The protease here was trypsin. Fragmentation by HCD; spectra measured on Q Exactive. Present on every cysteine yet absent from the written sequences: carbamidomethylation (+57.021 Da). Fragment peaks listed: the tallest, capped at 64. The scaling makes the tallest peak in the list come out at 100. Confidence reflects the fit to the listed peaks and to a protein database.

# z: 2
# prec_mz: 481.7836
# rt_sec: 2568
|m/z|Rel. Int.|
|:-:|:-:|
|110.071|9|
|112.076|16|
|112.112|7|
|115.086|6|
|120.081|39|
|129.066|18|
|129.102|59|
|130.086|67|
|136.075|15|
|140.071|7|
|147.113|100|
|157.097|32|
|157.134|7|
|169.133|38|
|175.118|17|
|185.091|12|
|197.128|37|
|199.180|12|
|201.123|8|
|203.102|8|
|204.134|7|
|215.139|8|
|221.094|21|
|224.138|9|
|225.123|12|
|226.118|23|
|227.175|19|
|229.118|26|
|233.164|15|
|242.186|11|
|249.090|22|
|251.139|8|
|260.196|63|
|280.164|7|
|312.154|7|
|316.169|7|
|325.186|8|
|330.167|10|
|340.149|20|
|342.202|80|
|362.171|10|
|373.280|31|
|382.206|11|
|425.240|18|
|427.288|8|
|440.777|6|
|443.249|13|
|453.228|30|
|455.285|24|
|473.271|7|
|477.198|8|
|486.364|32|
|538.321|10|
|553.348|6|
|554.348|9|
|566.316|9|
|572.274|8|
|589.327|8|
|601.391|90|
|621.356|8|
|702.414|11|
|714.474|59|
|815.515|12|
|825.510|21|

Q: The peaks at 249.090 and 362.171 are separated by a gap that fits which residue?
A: The two peaks differ by 113.081; this matches leucine or isoleucine (L/I), residue mass 113.084.

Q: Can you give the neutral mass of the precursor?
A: The value is 961.553 Da, the product of (m/z − 1.00728) and 2.

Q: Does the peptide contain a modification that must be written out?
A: Yes, it carries oxidation on M1.

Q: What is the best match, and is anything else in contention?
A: M[Oxidation]TIDLLIK
Assignment confidence: 99%
Other candidates: none

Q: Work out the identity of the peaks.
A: 147.113 [y1] | 601.391 [y5] | 342.202 [int. IDL] | 130.086 [y1-NH3] | 260.196 [y2] | 714.474 [y6] | 129.102 [y1-H2O] | 486.364 [y4] | 373.280 [y3] | 455.285 [int. IDLL] | 249.090 [b2] | 221.094 [a2] | 443.249 [int. TIDL] | 815.515 [y7] | 185.091 [b2-CH4SO] | 242.186 [y2-H2O] | 362.171 [b3] | 330.167 [int. TID] | 477.198 [b4] | 572.274 [b5-H2O] | 473.271 [precursor-NH3 2+] | 312.154 [int. TID-H2O]

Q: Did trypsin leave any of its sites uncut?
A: No.

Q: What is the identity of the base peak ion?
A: m/z 147.113 represents y1, namely the last residue (K), charge 1+.

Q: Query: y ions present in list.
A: y1, y2, y3, y4, y5, y6 and y7.

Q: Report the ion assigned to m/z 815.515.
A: What appears at m/z 815.515 is y7, namely the last 7 residues (TIDLLIK), charge 1+.